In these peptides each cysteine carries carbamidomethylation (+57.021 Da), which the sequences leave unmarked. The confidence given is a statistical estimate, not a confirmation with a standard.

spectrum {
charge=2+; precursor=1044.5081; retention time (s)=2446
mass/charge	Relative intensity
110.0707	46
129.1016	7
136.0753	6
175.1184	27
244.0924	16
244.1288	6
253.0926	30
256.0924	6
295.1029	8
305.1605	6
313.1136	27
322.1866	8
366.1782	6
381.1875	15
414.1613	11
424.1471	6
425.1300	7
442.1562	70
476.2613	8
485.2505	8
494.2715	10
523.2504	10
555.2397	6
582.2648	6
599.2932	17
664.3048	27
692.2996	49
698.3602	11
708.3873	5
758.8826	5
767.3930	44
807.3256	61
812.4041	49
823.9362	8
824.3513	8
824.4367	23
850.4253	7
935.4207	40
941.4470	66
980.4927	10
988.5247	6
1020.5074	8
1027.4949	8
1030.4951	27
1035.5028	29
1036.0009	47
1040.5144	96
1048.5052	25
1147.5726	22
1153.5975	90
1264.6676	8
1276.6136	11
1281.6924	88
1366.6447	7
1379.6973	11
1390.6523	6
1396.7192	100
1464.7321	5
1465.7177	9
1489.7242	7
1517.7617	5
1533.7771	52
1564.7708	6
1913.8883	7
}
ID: [-18.0106]-ESNELHDKLVENVNYFR
Probability correct: 0.70
Not ruled out: none in contention
Neutral mass: 2087.002 Da
Ion assignments:
110.0707 → immonium H
136.0753 → immonium Y
175.1184 → y1+
244.0924 → int NE
244.1288 → int DK
253.0926 → int HD
295.1029 → b3-H2O+
305.1605 → y2-NH3+
313.1136 → b3+
322.1866 → y2+
366.1782 → int LHD
381.1875 → int HDK
414.1613 → a4+
424.1471 → b4-H2O+
425.1300 → b4-NH3+
442.1562 → b4+
485.2505 → y3+
494.2715 → int LHDK
555.2397 → b5+
582.2648 → y4-NH3+
599.2932 → y4+
664.3048 → a6+
692.2996 → b6+
698.3602 → y5+
758.8826 → y12-NH3++
767.3930 → y12++
807.3256 → b7+
812.4041 → y6+
823.9362 → y13++
935.4207 → b8+
941.4470 → y7+
1020.5074 → a9+
1030.4951 → b9-H2O+
1035.5028 → prec-H2O++
1036.0009 → prec-NH3++
1040.5144 → y8+
1048.5052 → b9+
1147.5726 → b10+
1153.5975 → y9+
1264.6676 → y10-NH3+
1276.6136 → b11+
1281.6924 → y10+
1379.6973 → y11-NH3+
1390.6523 → b12+
1396.7192 → y11+
1489.7242 → b13+
1533.7771 → y12+
1913.8883 → b16+

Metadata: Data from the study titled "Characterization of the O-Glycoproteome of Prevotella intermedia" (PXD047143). Origin (species): Prevotella intermedia ATCC 25611 = DSM 20706. Sample details: strain: ATCC 25611. Digestion was done with trypsin. The measurements were made on Orbitrap Fusion Lumos.